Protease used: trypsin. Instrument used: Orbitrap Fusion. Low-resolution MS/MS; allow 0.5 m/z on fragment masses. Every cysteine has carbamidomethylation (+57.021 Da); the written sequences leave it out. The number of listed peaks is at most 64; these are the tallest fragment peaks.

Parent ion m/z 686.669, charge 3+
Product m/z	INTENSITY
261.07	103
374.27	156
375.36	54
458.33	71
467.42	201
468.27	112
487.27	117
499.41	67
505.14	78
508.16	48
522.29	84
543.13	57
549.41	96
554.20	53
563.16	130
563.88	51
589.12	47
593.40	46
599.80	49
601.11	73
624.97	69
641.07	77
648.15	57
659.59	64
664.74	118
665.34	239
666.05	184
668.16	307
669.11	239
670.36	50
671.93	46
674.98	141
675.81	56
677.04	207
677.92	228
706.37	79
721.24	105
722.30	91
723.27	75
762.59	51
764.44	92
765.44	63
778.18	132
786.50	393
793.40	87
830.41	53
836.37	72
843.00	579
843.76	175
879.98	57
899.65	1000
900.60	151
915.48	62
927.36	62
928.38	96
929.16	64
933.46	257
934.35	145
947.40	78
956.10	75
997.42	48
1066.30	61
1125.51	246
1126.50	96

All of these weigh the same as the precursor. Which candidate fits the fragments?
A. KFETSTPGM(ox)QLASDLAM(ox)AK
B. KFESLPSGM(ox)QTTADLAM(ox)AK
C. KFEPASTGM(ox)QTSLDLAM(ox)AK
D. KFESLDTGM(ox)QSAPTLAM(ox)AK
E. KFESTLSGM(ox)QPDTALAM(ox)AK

(E)
In terms of matched b and y ions, the counts are 5 for A, 4 for B, 4 for C, 3 for D and 15 for E.

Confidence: 0.99
Peak annotations: 549.41 y5 | 721.24 y7 | 836.37 y8 | 933.46 y9 | 467.42 y9^2 | 677.04 y13^2 | 593.40 b5 | 706.37 b6 | 793.40 b7 | 997.42 b9 | 499.41 b9^2 | 1125.51 b10 | 563.16 b10^2 | 915.48 y9-H2O | 522.29 y10-H2O^2 | 668.16 y13-H2O^2 or y13-NH3^2 | 934.35 y9 13C | 1126.50 b10 13C